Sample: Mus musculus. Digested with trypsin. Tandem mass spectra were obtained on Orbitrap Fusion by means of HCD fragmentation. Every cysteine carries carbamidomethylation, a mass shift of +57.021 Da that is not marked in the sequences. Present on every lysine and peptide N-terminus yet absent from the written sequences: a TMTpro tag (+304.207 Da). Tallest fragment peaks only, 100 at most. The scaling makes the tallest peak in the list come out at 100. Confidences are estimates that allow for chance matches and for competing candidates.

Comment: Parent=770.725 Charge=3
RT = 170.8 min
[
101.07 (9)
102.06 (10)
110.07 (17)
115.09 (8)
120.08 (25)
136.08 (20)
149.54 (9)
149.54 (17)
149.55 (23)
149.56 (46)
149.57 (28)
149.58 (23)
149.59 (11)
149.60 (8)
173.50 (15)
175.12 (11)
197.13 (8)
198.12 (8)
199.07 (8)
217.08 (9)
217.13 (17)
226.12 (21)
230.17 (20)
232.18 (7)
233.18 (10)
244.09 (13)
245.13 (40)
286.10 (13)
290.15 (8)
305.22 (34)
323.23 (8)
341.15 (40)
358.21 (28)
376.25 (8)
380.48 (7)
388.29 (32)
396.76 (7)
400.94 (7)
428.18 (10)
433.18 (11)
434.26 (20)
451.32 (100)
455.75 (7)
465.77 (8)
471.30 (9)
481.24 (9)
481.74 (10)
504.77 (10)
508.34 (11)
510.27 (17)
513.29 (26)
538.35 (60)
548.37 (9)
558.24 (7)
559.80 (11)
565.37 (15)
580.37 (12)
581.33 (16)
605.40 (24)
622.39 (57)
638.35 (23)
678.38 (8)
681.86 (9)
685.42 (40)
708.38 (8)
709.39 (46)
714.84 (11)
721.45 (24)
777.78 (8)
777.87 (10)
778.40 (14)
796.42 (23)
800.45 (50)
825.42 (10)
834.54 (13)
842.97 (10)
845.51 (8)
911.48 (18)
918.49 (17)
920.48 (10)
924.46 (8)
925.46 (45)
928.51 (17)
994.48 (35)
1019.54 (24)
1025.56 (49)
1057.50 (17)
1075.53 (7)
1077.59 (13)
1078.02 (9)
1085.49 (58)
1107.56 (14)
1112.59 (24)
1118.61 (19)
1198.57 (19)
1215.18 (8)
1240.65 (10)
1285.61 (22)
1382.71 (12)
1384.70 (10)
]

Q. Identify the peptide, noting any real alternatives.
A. EFGASECISPQDFSK
Match probability: 99%
Also possible: nothing close

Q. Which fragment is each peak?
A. 451.32 -> y1, 538.35 -> y2, 1085.49 -> b7, 800.45 -> y4, 1025.56 -> y6, 709.39 -> b4, 925.46 -> b6, 685.42 -> y3, 341.15 -> internal PQD, 305.22 -> intact tag, 513.29 -> y6²⁺, 120.08 -> immonium F, 1112.59 -> y7, 796.42 -> b5, 638.35 -> b3, 1285.61 -> b9, 434.26 -> b1, 1198.57 -> b8, 911.48 -> y5-NH3, 1057.50 -> a7, 928.51 -> y5, 581.33 -> b2, 778.40 -> b5-H2O, 102.06 -> immonium E, 428.18 -> internal SPQD, 504.77 -> y6-NH3²⁺, 101.07 -> immonium Q, 455.75 -> y5-H2O²⁺

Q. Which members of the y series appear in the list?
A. y1, y2, y3, y4, y5, y6 and y7.